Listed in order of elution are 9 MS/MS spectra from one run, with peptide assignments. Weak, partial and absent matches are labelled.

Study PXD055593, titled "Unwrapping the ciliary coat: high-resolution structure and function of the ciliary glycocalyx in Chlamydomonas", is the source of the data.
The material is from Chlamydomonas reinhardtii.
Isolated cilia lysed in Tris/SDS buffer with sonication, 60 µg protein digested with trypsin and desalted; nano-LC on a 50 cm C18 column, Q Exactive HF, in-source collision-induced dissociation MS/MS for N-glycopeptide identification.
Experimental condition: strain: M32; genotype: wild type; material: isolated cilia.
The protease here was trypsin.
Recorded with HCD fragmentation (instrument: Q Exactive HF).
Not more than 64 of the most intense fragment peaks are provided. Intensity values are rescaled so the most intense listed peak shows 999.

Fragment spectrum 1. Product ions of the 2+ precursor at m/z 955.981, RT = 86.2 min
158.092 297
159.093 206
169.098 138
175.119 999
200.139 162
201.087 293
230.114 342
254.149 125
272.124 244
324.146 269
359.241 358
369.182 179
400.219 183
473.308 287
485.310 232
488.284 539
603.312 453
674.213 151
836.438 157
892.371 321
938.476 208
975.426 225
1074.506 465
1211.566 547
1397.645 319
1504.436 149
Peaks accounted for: y1 (175.12), y3 (359.24), y4 (488.28), y5 (603.31), y9 (1074.51), y10 (1211.57), y11 (1397.65), b2 (200.14), b4 (400.22), b7 (836.44), y1-NH3 (158.09), internal AE (201.09), internal AEA (272.12), internal WH (324.15), imm W (159.09)
Proposed sequence: KAEALWHVQEDDEALR selected as M+1, 99%
Organism: Chlamydomonas reinhardtii
Precursor neutral mass: 1909.947 Da (M+1 peak)

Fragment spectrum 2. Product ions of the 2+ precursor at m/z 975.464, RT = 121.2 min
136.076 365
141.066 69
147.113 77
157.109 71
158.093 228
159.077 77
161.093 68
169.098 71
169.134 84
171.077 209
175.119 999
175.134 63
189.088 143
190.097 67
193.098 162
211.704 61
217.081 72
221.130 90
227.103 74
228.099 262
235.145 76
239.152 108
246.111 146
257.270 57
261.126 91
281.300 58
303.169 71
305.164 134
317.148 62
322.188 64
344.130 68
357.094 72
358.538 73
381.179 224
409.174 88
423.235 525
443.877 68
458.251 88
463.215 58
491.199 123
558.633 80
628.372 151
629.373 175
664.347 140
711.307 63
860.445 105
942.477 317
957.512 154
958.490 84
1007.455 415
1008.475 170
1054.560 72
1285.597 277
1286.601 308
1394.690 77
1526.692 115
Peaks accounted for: y1 (175.12), y2 (322.19), y3 (423.24), y8 (942.48), y11 (1285.60), b2 (189.09), b3 (246.11), b4 (409.17), b6 (664.35), b9 (1007.46), b14 (1526.69), y1-H2O (157.11), y1-NH3 (158.09), y2-NH3 (305.16), b2-H2O (171.08), b3-H2O (228.10), a2 (161.09), a4 (381.18), internal TG-H2O (141.07), internal TG (159.08), internal TD (217.08), internal PMD (344.13), internal PMDF (491.20), imm Y (136.08), y11 iso1 (1286.60)
Proposed sequence: STGYVRPMDFVGTDTFR selected as M+1, 99%
Organism: Chlamydomonas reinhardtii
Precursor neutral mass: 1948.913 Da (M+1 peak)

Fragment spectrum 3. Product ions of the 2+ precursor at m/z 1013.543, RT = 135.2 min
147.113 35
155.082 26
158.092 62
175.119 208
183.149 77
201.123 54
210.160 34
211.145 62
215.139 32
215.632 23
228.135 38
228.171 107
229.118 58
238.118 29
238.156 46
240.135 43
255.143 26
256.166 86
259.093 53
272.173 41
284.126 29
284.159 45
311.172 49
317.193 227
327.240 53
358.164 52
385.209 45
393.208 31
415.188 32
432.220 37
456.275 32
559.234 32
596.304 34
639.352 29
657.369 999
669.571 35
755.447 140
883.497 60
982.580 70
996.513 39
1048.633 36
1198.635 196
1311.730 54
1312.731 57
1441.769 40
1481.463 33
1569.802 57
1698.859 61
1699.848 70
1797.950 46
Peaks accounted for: y1 (175.12), y3 (317.19), y4 (432.22), y7 (755.45), y8 (883.50), y9 (982.58), y11 (1198.64), y12 (1311.73), y14 (1569.80), y15 (1698.86), y16 (1797.95), b2 (228.17), b3 (327.24), b4 (456.28), y1-NH3 (158.09), y4-NH3 (415.19), b2-H2O (210.16), b2-NH3 (211.15), internal VEE (358.16), y12 iso1 (1312.73)
Proposed sequence: VKVEEELSEVQPLIDAAR selected as M+1, 99%
Precursor neutral mass: 2025.071 Da (M+1 peak)

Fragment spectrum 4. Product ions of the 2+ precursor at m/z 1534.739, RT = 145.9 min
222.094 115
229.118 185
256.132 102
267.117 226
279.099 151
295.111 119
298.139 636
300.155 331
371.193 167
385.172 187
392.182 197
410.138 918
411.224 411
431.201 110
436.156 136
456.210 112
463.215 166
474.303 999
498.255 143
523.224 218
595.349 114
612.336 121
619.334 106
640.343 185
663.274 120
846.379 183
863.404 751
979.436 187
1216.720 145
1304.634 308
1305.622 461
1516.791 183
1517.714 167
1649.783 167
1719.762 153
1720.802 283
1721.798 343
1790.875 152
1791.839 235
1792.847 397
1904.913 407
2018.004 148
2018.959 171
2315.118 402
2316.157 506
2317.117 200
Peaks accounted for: y4 (474.30), y11 (1305.62), y16 (1720.80), y17 (1791.84), y18 (1904.91), y19 (2018.00), y22 (2315.12), b2 (295.11), b3 (410.14), b4 (523.22), y7-H2O (846.38), y14-NH3 (1517.71), a2 (267.12), internal ASP (256.13), internal PAE (298.14), internal DLA (300.16), internal DLAA (371.19), internal SPAE (385.17), internal YDL (392.18), internal PAEI (411.22), internal PAEILA (595.35), y16 iso1 (1721.80), y17 iso1 (1792.85)
Proposed sequence: MYDLAASPAEILAADGATPTKDN[Deamidated]C[Carbamidomethyl]DSVIR selected as M+2, 90%
Precursor neutral mass: 3067.463 Da (M+2 peak)

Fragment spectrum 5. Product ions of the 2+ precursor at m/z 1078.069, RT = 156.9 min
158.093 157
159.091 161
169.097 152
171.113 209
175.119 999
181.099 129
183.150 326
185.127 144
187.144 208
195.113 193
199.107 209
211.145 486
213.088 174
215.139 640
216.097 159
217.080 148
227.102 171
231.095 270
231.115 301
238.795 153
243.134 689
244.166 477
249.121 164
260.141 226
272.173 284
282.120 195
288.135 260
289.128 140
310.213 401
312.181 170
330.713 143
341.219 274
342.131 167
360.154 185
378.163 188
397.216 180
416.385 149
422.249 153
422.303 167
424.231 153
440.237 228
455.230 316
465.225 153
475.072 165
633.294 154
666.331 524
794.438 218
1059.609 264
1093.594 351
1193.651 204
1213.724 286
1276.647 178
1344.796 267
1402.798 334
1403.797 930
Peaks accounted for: y1 (175.12), y2 (312.18), y3 (440.24), y5 (666.33), y6 (794.44), y8 (1093.59), y11 (1402.80), b2 (243.13), y1-NH3 (158.09), a2 (215.14), internal PIV (310.21), imm W (159.09), y11 iso1 (1403.80)
Proposed sequence: ELFTEMPIVWLKPEQHR selected as M+2, 99%
Organism: Chlamydomonas reinhardtii
Precursor neutral mass: 2154.123 Da (M+2 peak)

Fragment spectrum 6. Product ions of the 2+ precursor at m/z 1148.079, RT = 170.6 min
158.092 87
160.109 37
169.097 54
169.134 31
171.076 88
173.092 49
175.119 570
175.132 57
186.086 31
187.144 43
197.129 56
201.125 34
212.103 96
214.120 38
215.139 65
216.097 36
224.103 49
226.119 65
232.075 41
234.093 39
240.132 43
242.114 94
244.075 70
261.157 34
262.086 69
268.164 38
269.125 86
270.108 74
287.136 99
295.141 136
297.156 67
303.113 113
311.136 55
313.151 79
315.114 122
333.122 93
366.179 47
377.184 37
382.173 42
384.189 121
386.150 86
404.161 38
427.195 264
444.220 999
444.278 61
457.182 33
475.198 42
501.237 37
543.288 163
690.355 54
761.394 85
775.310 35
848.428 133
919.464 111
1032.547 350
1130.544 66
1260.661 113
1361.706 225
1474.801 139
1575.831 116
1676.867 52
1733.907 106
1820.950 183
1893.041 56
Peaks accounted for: y1 (175.12), y4 (444.22), y5 (543.29), y6 (690.36), y7 (761.39), y8 (848.43), y9 (919.46), y10 (1032.55), y12 (1260.66), y13 (1361.71), y14 (1474.80), y15 (1575.83), y16 (1676.87), y17 (1733.91), y18 (1820.95), b3 (303.11), b4 (404.16), b5 (475.20), y1-NH3 (158.09), y4-NH3 (427.20), b4-H2O (386.15), b5-H2O (457.18), b12-H2O (1130.54), internal VP-CO (169.13), internal TA (173.09), internal TL-CO (187.14), internal VP (197.13), internal TL (215.14), internal ASG (216.10), internal AC[Carbamidomethyl] (232.08), internal C[Carbamidomethyl]T-H2O (244.08), internal C[Carbamidomethyl]T (262.09), internal PGD (270.11), internal AC[Carbamidomethyl]T-H2O (315.11), internal AC[Carbamidomethyl]T (333.12), internal ASAF (377.18)
Proposed sequence: AAC[Carbamidomethyl]TASGTTLTLDLASAFVPGDR, 99%
Precursor neutral mass: 2294.143 Da

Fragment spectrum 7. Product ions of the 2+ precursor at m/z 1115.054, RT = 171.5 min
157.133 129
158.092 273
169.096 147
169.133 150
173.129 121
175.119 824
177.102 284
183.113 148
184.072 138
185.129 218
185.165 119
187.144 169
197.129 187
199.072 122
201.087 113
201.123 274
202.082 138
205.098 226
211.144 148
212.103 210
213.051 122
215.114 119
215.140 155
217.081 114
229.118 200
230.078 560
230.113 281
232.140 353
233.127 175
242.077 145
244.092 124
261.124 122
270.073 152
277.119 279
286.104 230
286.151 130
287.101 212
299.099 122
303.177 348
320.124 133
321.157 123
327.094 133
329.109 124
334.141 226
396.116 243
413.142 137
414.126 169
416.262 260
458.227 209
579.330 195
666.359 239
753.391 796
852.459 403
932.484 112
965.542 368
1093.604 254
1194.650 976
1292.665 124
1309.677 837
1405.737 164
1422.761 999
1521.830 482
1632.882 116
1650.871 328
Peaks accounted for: y1 (175.12), y2 (232.14), y3 (303.18), y4 (416.26), y5 (579.33), y6 (666.36), y7 (753.39), y8 (852.46), y9 (965.54), y10 (1093.60), y11 (1194.65), y12 (1309.68), y13 (1422.76), y14 (1521.83), y15 (1650.87), b2 (230.08), b3 (287.10), y1-NH3 (158.09), y2-NH3 (215.11), y3-NH3 (286.15), y13-NH3 (1405.74), b2-NH3 (213.05), b3-NH3 (270.07), b5-H2O (413.14), b5-NH3 (414.13), a2 (202.08), internal LA-CO (157.13), internal GF-CO (177.10), internal LA (185.13), internal DT-H2O (199.07), internal EV-CO (201.12), internal GF (205.10), internal TQ-H2O (212.10), internal DT (217.08), internal EV (229.12), internal TQ (230.11), internal FE (277.12), internal GFE (334.14), internal LDTQ (458.23)
Proposed sequence: NDGSGFEVLDTQLVSSYLAGR selected as M+1, 99%
Organism: Chlamydomonas reinhardtii
Precursor neutral mass: 2228.093 Da (M+1 peak)

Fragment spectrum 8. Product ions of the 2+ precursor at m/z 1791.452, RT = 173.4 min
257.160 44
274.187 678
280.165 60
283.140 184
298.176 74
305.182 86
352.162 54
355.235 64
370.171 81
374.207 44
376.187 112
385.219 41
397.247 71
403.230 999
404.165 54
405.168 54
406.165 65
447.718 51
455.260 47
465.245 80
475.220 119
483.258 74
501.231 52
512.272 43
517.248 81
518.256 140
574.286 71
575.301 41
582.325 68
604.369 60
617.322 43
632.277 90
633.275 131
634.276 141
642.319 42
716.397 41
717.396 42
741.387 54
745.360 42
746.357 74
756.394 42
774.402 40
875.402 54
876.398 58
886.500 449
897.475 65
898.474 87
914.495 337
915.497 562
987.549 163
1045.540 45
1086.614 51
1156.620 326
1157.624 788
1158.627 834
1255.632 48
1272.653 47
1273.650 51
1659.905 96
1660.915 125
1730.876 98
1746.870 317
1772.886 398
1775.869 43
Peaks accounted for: y3 (305.18), y6 (604.37), y9 (886.50), y10 (987.55), y11 (1086.61), y16 (1659.91), b3 (355.24), y16 iso1 (1660.92)
Proposed sequence: LQLFGGSDNTGPLYVTGSIPVYDVVTPGQSIVSAK selected as M+2, 55%; else another sequence or form, 45%
Precursor neutral mass: 3580.889 Da (M+2 peak)

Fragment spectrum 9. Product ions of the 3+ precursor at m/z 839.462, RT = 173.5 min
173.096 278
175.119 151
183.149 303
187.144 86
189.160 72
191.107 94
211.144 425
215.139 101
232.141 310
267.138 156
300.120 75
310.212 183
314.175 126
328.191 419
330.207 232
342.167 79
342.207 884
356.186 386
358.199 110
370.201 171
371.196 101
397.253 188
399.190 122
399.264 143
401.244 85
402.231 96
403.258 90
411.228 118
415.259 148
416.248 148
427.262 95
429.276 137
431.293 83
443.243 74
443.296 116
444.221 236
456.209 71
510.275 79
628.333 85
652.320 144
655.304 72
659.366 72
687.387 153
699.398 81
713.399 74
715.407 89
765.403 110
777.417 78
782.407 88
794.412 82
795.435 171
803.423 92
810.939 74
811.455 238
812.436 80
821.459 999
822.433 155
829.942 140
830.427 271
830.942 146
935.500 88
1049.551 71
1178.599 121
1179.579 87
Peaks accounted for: y1 (175.12), y2 (232.14), y4 (444.22), y6 (652.32), y7 (765.40), y9 (935.50), y10 (1049.55), y11 (1178.60), b2 (211.14), b3 (310.21), y16-H2O^2+ (803.42), a2 (183.15), internal GAIE (371.20)
Proposed sequence: PLVLNSVIGFGGAIENGLIAHPDGR, 90%
Precursor neutral mass: 2515.364 Da